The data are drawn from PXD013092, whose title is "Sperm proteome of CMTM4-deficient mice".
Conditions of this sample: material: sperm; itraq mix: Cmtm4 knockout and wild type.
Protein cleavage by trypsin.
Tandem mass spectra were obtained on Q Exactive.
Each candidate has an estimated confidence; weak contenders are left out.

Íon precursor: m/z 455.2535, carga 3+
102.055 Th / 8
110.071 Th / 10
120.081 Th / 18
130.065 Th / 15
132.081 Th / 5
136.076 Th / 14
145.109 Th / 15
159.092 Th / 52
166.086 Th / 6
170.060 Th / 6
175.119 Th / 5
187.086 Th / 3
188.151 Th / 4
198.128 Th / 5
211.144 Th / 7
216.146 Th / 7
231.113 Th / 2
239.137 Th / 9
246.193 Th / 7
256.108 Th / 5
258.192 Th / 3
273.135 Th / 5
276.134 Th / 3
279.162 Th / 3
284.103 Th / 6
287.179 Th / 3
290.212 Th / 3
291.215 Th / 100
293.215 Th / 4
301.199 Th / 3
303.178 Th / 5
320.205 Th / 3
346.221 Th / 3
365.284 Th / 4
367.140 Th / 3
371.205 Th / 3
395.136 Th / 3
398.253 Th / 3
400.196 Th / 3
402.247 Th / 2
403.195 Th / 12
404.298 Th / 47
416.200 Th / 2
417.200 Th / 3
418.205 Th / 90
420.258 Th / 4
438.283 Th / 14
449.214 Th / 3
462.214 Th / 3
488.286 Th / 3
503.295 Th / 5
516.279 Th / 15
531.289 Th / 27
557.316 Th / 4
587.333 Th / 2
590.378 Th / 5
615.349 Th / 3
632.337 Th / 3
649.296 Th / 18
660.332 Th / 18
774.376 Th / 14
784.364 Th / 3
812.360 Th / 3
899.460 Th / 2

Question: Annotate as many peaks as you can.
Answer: 291.215 y1; 404.298 y2; 590.378 y3; 216.146 b1; 303.178 b2; 418.205 b3; 531.289 b4; 660.332 b5; 774.376 b6; 287.179 y3-NH3++; 400.196 b3-H2O; 188.151 a1; 503.295 a4; 632.337 a5; 102.055 imm(E); 159.092 imm(W); 145.109 tag ion

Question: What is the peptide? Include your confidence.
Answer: [iTRAQ4plex]-ASDLENWIK[iTRAQ4plex]
Confidence in the match: 0.99
Could also be: none close

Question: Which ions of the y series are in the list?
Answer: y1, y2 and y3.

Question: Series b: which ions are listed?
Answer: b1, b2, b3, b4, b5 and b6.

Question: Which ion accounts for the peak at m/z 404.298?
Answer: Peak m/z 404.298 -> y2: the last 2 residues (IK), charge 1+.